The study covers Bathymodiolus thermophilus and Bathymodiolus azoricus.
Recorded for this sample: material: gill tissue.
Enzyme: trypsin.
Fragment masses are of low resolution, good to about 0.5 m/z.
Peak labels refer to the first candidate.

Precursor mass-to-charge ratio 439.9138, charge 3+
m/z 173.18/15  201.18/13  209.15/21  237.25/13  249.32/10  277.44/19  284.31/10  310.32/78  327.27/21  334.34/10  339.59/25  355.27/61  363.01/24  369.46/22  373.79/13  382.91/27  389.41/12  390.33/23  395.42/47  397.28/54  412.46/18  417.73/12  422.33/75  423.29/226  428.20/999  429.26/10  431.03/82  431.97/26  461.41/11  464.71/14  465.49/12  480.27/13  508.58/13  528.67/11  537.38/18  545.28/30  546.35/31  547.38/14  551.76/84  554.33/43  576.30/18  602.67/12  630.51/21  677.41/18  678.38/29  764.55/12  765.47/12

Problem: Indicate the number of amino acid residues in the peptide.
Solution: 13 residues in total.

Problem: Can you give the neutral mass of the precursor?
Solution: 1316.720 Da; that is (m/z − 1.00728) times 3.

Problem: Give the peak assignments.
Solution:
y4 390.33
y8^2+ 382.91
y11^2+ +DVI 546.35
b5 554.33
y9-NH3^2+ 431.03
b2-H2O 209.15
b4-H2O 423.29

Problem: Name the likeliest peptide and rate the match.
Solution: ILDVISTDAGSVK
Estimated confidence: almost certain, 99%
Other contenders: none